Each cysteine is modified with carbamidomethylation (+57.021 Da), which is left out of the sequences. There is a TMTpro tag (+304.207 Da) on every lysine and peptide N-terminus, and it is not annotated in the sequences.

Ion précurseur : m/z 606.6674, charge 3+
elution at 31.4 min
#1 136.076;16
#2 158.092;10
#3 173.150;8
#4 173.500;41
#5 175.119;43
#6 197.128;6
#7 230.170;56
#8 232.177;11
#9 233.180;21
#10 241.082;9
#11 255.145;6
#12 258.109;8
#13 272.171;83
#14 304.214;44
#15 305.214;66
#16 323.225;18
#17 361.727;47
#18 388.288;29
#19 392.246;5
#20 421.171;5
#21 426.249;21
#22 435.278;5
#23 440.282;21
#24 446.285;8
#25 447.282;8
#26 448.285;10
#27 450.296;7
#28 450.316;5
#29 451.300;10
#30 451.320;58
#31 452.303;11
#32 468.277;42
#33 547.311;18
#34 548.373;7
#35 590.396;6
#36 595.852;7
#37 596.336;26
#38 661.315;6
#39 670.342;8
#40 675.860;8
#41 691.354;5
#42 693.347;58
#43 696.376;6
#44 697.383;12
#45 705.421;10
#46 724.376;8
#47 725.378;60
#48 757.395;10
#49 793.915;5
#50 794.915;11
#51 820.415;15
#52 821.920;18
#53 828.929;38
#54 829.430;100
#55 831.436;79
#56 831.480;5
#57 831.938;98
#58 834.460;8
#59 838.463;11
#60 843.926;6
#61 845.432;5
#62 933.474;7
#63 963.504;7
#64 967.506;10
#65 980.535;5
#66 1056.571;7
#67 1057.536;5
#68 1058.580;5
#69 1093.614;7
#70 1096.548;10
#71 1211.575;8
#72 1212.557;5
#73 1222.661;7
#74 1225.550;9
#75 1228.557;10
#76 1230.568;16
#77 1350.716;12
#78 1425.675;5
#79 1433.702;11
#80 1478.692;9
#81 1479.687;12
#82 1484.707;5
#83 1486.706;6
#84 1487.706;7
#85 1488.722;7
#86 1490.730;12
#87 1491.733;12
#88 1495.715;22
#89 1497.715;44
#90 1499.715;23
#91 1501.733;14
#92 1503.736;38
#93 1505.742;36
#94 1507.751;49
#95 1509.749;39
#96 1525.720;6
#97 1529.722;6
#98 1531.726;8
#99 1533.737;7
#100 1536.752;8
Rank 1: YQEIEEDRK - firm
Mass error: -0.7 ppm
Intensity explained: 28%
Bond coverage: 8 of 8
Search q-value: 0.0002
Fragment assignments: 451.320 y1, 304.214 y2++, 361.727 y3++, 426.249 y4++, 980.535 y5, 1093.614 y6, 547.311 y6++, 1222.661 y7, 1350.716 y8, 675.860 y8++, 468.277 b1, 596.336 b2, 725.378 b3, 838.463 b4, 967.506 b5, 1096.548 b6, 1211.575 b7, 590.396 y2-NH3, 705.421 y3-NH3, 834.460 y4-NH3, 963.504 y5-NH3, 440.282 a1, 697.383 a3, 136.076 Y immonium, 305.214 whole tag

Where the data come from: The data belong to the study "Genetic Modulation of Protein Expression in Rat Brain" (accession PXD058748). This sample is of Rattus norvegicus origin. Sample conditions: material: whole brain. enzyme=trypsin. Spectra from Orbitrap Fusion, fragmentation method HCD.